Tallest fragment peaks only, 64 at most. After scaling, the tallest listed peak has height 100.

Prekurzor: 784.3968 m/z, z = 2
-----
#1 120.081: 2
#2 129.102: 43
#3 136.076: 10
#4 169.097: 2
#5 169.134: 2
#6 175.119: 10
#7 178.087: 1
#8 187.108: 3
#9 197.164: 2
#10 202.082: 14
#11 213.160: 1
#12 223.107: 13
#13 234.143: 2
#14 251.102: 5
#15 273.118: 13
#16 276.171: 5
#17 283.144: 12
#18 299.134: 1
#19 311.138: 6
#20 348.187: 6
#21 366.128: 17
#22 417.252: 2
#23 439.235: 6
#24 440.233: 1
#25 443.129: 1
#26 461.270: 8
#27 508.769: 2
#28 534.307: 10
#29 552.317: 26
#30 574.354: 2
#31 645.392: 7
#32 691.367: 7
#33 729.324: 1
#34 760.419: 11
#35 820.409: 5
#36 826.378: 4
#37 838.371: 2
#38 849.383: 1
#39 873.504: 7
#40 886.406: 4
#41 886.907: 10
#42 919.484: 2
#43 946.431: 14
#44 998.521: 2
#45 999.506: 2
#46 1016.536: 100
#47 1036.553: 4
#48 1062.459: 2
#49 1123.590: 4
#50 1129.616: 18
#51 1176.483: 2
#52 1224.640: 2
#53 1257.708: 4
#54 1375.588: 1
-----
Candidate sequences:
1. SNAATSYIN(deam)AIINSK [99%]
Error: -6.3 ppm; Matched intensity: 30%; Cleavages seen: 12 of 14; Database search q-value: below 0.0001; Order not shown by the fragments: S1-N2, S14-K15
Assignments: y2 at 234.14, y3 at 348.19, y4 at 461.27, y5 at 574.35, y6 at 645.39, y7 at 760.42, y8 at 873.50, y9 at 1036.55, y10 at 1123.59, y11 at 1224.64, b2 at 202.08, b3 at 273.12, y1-H2O at 129.10, imm(Y) at 136.08

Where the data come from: Sample from Streptococcus mutans serotype C. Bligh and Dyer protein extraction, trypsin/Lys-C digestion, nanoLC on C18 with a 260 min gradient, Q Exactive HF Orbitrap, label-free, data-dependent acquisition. Recorded for this sample: material: cytoplasmic membrane; medium: Terleckyj defined medium; genotype: srtA deletion. The peptides result from digestion with trypsin. Instrument used: Q Exactive HF.